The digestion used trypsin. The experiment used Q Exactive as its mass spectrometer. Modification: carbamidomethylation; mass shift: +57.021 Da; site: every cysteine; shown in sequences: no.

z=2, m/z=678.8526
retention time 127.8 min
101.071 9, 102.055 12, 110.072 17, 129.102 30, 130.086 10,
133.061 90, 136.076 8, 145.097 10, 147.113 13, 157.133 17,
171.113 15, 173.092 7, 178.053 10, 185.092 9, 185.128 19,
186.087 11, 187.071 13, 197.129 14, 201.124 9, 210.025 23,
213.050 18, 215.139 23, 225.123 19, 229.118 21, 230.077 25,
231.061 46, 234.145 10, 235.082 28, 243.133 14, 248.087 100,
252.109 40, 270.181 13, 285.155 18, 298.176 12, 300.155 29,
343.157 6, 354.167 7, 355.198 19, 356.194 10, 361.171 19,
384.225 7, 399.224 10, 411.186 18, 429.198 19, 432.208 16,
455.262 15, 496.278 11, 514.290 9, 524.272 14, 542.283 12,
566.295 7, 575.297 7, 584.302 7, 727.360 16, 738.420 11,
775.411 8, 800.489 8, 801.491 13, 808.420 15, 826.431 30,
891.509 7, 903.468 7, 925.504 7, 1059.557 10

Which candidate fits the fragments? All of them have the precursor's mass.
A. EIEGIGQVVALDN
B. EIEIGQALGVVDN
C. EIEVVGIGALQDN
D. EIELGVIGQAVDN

A
b and y ions that find a matching peak: 10 for A, 4 for B, 3 for C and 4 for D.

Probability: 99%
Interpreted peaks: Imm-Q at 101.071; a1 at 102.055; y1 at 133.061; internal AL-CO at 157.133; internal GI at 171.113; internal AL at 185.128; internal GQ at 186.087; internal EG at 187.071; internal LD-CO at 201.124; a2 at 215.139; b2-H2O at 225.123; internal LD at 229.118; y2-H2O at 230.077; y2-NH3 at 231.061; b2 at 243.133; y2 at 248.087; internal VVA at 270.181; internal GQV at 285.155; internal IEG at 300.155; y3-H2O at 343.157; b3-H2O at 354.167; internal GIGQ at 356.194; y3 at 361.171; internal GQVV at 384.225; internal VALD at 399.224; b4-H2O at 411.186; b4 at 429.198; y4 at 432.208; a5 at 514.290; b5-H2O at 524.272; b5 at 542.283; b7 at 727.360; b8-H2O at 808.420; b8 at 826.431; b9 at 925.504